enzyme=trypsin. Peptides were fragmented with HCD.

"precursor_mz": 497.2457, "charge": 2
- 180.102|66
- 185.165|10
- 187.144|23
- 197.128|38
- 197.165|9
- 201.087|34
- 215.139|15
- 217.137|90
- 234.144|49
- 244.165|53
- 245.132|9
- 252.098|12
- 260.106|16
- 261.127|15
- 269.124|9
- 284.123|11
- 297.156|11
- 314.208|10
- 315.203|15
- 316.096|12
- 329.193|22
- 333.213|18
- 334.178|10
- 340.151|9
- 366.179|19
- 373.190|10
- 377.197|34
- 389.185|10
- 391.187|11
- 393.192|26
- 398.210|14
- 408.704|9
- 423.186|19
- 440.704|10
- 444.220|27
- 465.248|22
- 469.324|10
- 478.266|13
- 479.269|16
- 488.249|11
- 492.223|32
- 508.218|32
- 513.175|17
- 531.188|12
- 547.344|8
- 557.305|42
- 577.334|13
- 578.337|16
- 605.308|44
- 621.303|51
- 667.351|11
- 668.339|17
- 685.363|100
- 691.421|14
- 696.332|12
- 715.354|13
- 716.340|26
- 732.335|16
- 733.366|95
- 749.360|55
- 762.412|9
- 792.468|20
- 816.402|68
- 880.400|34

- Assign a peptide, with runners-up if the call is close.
  IM(+15.99)QLDAMR, very likely or IMQLDAM(+15.99)R, long shot
The site of the modification is ambiguous.

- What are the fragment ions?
  - y3, 377.197
- y4, 492.223
- y5, 605.308
- y6, 733.366
- y7, 880.400
- y7++, 440.704
- b2, 261.127
- b3, 389.185
- y6-H2O, 715.354
- y6-NH3, 716.340
- y7-CH4SO, 816.402
- y7-CH4SO++, 408.704
- b2-CH4SO, 197.128
- precursor-CH4SO++, 465.248

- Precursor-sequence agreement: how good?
  Theoretical m/z 497.2464; mass error -1.5 ppm.

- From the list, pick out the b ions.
  b2 and b3.

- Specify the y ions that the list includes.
  y3, y4, y5, y6 and y7.

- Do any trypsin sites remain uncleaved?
  Zero missed sites.